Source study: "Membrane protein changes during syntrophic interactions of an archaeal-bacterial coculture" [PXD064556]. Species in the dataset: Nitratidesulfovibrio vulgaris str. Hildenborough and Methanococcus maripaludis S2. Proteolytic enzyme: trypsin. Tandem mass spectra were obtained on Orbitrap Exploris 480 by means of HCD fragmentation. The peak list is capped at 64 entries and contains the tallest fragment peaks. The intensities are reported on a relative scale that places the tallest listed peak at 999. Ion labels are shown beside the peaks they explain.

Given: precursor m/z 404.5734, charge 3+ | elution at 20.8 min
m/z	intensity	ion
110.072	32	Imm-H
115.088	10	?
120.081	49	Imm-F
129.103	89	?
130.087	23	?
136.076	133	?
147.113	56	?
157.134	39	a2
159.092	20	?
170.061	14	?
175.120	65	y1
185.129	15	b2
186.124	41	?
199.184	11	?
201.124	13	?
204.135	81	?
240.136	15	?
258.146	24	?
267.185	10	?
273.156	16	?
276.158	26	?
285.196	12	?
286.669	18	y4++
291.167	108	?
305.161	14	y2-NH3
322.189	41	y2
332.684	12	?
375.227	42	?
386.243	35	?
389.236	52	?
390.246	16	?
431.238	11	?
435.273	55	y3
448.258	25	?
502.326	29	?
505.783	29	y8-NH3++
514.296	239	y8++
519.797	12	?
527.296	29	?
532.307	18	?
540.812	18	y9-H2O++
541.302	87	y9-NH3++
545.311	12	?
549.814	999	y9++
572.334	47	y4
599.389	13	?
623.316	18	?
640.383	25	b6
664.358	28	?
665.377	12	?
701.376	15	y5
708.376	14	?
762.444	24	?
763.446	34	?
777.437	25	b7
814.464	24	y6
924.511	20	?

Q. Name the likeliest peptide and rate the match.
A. IAGRLEHLFR
Match confidence: 99%
Further peaks fit a co-eluting peptide: YGKVPYIIEK/3 at m/z 403.90, with y1 147.113, y2 276.158, b4 448.258, y4 502.326, b5 545.311, b6 708.376, y6 762.444